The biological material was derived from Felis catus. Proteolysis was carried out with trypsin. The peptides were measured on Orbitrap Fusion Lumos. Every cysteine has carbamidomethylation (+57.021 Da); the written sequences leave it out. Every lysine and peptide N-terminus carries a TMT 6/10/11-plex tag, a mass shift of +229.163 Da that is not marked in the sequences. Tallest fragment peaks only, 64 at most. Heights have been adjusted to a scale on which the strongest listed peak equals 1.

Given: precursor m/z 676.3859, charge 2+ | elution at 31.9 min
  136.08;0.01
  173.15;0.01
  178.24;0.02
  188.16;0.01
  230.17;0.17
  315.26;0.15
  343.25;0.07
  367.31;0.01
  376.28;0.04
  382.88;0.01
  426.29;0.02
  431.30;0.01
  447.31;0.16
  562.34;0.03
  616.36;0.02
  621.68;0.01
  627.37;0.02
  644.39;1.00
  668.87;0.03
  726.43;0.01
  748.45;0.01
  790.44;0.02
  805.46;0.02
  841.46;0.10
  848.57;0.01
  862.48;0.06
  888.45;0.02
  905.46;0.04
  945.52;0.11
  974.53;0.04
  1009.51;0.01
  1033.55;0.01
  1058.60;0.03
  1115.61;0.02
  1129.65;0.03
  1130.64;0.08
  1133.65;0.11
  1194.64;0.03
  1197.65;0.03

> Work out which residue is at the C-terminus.
The residue is lysine (K).

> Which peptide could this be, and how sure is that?
IM[+15.9949]GGSVDAK
Assignment confidence: firm, 99%

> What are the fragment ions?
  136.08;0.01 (n/a)
  173.15;0.01 (n/a)
  178.24;0.02 (n/a)
  188.16;0.01 (n/a)
  230.17;0.17 (whole tag)
  315.26;0.15 (a1)
  343.25;0.07 (b1)
  367.31;0.01 (n/a)
  376.28;0.04 (y1)
  382.88;0.01 (n/a)
  426.29;0.02 (b2-CH4SO)
  431.30;0.01 (n/a)
  447.31;0.16 (y2)
  562.34;0.03 (y3)
  616.36;0.02 (n/a)
  621.68;0.01 (n/a)
  627.37;0.02 (b5-CH4SO)
  644.39;1.00 (y4-NH3)
  668.87;0.03 (n/a)
  726.43;0.01 (n/a)
  748.45;0.01 (y5)
  790.44;0.02 (n/a)
  805.46;0.02 (y6)
  841.46;0.10 (b7-CH4SO)
  848.57;0.01 (n/a)
  862.48;0.06 (y7)
  888.45;0.02 (n/a)
  905.46;0.04 (b7)
  945.52;0.11 (y8-CH4SO)
  974.53;0.04 (n/a)
  1009.51;0.01 (y8)
  1033.55;0.01 (n/a)
  1058.60;0.03 (n/a)
  1115.61;0.02 (n/a)
  1129.65;0.03 (n/a)
  1130.64;0.08 (n/a)
  1133.65;0.11 (n/a)
  1194.64;0.03 (n/a)
  1197.65;0.03 (n/a)

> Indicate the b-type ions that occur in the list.
b1 and b7.

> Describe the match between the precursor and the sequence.
Taking 676.3864 as the calculated m/z, the error equals -0.8 ppm.